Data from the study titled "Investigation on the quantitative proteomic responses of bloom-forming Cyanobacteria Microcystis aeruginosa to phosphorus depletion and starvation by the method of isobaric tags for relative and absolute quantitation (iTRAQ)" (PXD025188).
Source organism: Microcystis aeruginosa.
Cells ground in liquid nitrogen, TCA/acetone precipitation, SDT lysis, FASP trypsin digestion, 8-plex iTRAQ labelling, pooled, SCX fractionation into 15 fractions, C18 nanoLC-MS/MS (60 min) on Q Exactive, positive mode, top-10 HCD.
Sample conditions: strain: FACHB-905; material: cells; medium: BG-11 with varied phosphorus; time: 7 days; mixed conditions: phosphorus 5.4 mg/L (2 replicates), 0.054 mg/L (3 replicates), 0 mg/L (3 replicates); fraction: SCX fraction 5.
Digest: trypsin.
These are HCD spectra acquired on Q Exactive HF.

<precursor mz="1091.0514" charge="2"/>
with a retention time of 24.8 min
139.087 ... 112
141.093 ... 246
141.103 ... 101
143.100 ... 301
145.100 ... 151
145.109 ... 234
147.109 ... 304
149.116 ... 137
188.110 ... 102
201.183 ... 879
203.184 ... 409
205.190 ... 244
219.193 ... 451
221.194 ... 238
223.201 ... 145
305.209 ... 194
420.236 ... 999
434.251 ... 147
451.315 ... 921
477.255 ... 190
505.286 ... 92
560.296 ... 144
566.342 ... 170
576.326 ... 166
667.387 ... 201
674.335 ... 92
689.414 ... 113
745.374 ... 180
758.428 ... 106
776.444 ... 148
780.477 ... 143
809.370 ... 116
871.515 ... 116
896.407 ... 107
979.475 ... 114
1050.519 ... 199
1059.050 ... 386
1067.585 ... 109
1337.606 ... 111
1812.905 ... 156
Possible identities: {"(+304.21)-DGM(+15.99)GGASFASAELTDK(+304.21)": "near certain"}
Formula: C78[13C]14H149N23[15N]2O33S; Theoretical neutral mass: 2180.0881 Da; Precursor error: +0.1 ppm; Intensity explained: 43%; Cleavages seen: 9 of 15; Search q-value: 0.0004; Organism: Microcystis aeruginosa; Measured neutral mass: 2180.088 Da
Peak annotations:
- whole tag, 305.21
- b1, 420.24
- y1, 451.32
- b2, 477.26
- b3-64, 560.30
- y2, 566.34
- y3, 667.39
- b5-64, 674.34
- b6-64, 745.37
- y4, 780.48
- b6, 809.37
- b7, 896.41
- b8-64, 979.48
- precursor-64^2+, 1059.05
- y7, 1067.59